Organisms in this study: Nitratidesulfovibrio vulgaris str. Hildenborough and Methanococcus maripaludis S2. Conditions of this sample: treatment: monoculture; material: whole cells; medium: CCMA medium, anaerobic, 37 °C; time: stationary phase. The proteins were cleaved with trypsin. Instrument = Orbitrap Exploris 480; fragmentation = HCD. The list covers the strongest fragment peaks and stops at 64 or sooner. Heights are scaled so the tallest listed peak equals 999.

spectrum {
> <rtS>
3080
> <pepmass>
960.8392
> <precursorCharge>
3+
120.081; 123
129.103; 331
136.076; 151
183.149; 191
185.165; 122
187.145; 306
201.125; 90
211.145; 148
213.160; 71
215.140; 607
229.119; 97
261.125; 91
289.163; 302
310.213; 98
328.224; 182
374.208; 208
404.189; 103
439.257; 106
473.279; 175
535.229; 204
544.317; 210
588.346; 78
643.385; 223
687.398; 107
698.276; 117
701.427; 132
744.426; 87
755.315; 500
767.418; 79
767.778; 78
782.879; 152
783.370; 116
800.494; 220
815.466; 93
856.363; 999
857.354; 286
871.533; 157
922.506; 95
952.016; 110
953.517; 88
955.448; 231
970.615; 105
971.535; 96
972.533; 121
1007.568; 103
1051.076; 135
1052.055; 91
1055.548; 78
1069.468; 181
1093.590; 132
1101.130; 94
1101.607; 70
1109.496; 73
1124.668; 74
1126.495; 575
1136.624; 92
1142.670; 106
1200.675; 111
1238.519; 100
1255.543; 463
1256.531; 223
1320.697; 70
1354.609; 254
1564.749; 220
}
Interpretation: TLLPYLVAVTASSPIVEGNVTGYMDNR
Confidence: very high
Mods: none
Molecular formula: C128H206N32O41S
Theoretical neutral mass: 2879.4739 Da
Error: +7.6 ppm
Explained intensity: 68%
Bond coverage: 16 of 26
Measured neutral mass: 2879.496 Da
Residues the ladder does not order: T1-L2, P4-Y5, V9-S13, P14-I15, N19-V20, G22-Y23, N26-R27
Ion assignments: 289.163 (y2); 404.189 (y3); 535.229 (y4); 755.315 (y6); 856.363 (y7); 1069.468 (y9); 1126.495 (y10); 1255.543 (y11); 1354.609 (y12); 1564.749 (y14); 782.879 (y14^2+); 215.140 (b2); 328.224 (b3); 588.346 (b5); 701.427 (b6); 800.494 (b7); 871.533 (b8); 1238.519 (y11-17); 310.213 (b3-18); 1124.668 (b11-18); 187.145 (a2); 183.149 (int LP-28); 185.165 (int LV-28); 201.125 (int VT); 211.145 (int LP); 213.160 (int LV); 229.119 (int VE); 261.125 (int PY); 374.208 (int LPY); 439.257 (int PIVE); 473.279 (int PYLV); 544.317 (int PYLVA); 643.385 (int PYLVAV); 136.076 (immonium Y)